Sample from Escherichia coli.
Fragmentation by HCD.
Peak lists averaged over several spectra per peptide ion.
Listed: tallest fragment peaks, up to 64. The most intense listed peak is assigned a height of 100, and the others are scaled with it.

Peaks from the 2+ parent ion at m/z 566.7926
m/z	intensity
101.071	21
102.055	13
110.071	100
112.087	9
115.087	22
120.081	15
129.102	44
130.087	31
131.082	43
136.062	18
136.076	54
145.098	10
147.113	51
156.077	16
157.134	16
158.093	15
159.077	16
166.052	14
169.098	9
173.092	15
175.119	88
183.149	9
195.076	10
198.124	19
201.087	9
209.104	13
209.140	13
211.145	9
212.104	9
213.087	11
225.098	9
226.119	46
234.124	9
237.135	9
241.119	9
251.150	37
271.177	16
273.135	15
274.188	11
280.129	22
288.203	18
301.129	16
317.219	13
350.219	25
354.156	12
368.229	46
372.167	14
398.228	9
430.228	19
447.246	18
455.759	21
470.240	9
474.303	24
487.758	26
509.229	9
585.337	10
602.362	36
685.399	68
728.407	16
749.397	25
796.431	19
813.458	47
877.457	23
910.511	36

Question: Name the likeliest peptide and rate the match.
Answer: SAPQM[+15.9949]QSVLR
How sure: 99%

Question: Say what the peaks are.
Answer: 101.071 [immonium Q]; 112.087 [immonium R-NH3]; 131.082 [a2+]; 158.093 [y1-NH3+]; 159.077 [b2+]; 175.119 [y1+]; 271.177 [y2-NH3+]; 288.203 [y2+]; 430.228 [y7-H2O++]; 455.759 [y8-CH4SO++]; 474.303 [y4+]; 487.758 [y8++]; 585.337 [y5-NH3+]; 602.362 [y5+]; 685.399 [y6-CH4SO+]; 749.397 [y6+]; 813.458 [y7-CH4SO+]; 877.457 [y7+]; 910.511 [y8-CH4SO+]

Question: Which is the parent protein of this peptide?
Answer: Galactitol 1-phosphate 5-dehydrogenase (gatD, P0A9S3), residues 216 to 225.